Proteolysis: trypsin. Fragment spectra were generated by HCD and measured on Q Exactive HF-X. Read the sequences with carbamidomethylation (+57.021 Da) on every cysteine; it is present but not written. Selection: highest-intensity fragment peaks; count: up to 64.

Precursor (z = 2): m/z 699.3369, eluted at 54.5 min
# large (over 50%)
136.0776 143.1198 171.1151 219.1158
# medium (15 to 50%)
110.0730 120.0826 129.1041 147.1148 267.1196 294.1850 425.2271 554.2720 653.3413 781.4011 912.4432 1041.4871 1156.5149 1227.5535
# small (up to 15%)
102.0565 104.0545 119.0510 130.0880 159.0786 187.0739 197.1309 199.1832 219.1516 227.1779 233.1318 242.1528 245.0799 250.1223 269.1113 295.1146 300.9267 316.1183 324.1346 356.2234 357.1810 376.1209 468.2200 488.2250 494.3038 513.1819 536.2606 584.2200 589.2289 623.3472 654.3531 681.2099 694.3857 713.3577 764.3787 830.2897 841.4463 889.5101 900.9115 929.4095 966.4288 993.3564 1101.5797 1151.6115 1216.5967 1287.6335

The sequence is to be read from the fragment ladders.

Given a precursor m/z of 699.3369 and a charge of 2+, the neutral mass equals 1396.659 Da.

y series | from C-terminus | start H2O + H+ (19.018):
y1 147.1148: +128.0970 = K
y2 294.1850: +147.0702 = F
y3 425.2271: +131.0421 = M
y4 554.2720: +129.0449 = E
y5 653.3413: +99.0693 = V
y6 781.4011: +128.0598 = Q
y7 912.4432: +131.0421 = M
y8 1041.4871: +129.0439 = E
y9 1156.5149: +115.0278 = D
y10 1227.5535: +71.0386 = A
Last y ion to whole peptide (MH+): 170.11 = perhaps A + V, or G + L/I (order unknown)

b series | from N-terminus | start H+ (1.007):
b2 171.1151: +170.1078 = perhaps A + V, or G + L/I (order unknown)
b3 242.1528: +71.0377 = A
b4 357.1810: +115.0282 = D

Reading, N- to C-terminus: [170.1078 Da]ADEMQVEMFK (unresolved stretches are given as masses).

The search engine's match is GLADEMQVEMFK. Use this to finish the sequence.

- GL: calculated 170.106, observed 170.1078
Total: 1396.637 Da calculated, 1396.659 Da from the precursor.

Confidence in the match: 99%
Matched peaks: y1 (147.11), y2 (294.19), y3 (425.23), y4 (554.27), y5 (653.34), y6 (781.40), y7 (912.44), y8 (1041.49), y9 (1156.51), y10 (1227.55), b2 (171.12), b3 (242.15), b4 (357.18), y1-H2O (129.10), y1-NH3 (130.09), y4-H2O (536.26), y6-NH3 (764.38), a2 (143.12), internal-AD-CO (159.08), internal-AD (187.07), internal-DE (245.08), internal-ADE (316.12), internal-DEM (376.12), internal-EMQV (488.23), immonium E (102.06), immonium M (104.05), immonium F (120.08)